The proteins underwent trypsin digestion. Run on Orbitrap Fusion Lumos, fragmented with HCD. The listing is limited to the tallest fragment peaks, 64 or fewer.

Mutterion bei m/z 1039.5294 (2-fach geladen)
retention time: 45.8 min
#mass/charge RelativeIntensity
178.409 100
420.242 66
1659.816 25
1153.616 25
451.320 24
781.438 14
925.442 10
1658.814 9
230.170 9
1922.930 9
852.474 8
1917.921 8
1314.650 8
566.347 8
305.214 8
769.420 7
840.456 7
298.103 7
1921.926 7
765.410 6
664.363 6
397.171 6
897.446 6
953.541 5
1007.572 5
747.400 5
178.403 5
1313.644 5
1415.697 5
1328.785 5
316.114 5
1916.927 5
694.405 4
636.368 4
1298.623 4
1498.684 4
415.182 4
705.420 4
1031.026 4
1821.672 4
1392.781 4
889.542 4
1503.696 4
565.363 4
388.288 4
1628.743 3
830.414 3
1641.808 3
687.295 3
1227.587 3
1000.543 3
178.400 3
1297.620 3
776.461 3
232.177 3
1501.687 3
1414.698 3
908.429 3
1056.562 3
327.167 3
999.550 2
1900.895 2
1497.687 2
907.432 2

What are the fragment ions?
305.21 tag ion
420.24 b1
451.32 y1
566.35 y2
636.37 a3
664.36 b3
694.41 y3
747.40 b4-H2O
765.41 b4
781.44 y4
852.47 y5
897.45 a5
907.43 b5-H2O
908.43 b5-H2O M+1
925.44 b5
999.55 y6
1056.56 y7
1153.62 y8
1297.62 b9
1298.62 b9 M+1
1313.64 y9
1414.70 y10
1658.81 y12

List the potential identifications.
[TMTpro]-DPFTC[Carbamidomethyl]PGFASQDK[TMTpro] [near certain]